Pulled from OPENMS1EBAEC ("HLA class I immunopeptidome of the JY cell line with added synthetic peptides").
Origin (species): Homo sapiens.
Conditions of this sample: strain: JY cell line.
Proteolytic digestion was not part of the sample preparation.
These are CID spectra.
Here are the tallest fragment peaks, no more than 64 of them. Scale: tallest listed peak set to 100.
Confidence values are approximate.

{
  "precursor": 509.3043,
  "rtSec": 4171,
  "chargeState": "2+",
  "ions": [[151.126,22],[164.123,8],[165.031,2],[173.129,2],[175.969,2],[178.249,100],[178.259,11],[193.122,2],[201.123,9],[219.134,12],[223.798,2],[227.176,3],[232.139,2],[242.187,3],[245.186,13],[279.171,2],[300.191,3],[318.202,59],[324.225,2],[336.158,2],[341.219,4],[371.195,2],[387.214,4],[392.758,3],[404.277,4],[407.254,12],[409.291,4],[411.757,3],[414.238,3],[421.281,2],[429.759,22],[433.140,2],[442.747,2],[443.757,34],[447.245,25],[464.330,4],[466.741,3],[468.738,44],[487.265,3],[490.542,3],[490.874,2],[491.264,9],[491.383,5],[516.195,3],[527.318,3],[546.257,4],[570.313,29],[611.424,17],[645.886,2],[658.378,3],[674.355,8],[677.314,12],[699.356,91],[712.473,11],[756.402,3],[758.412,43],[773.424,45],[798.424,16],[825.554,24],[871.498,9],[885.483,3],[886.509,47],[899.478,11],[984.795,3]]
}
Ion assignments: 245.186 -> y2, 242.187 -> b2, 414.238 -> b4, 527.318 -> b5, 674.355 -> b6, 773.424 -> b7, 387.214 -> b7²⁺, 886.509 -> b8, 443.757 -> b8²⁺, 227.176 -> y2-H2O, 758.412 -> y7-H2O, 871.498 -> y8-H2O, 756.402 -> b7-NH3
Suggested sequence: KLGDLM[+15.9949]VLL, near certain
Calculated monoisotopic mass: 1016.5940 Da | Precursor mass error: +0.0 ppm | Backbone bonds with an ion: 6 of 8 | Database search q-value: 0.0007 | Protein: Probable ATP-dependent RNA helicase DHX37 (DHX37, Q8IY37) | Position in protein: 851-859 | Protein's organism: Homo sapiens | Stretches of unproven order: K1-L2, G3-D4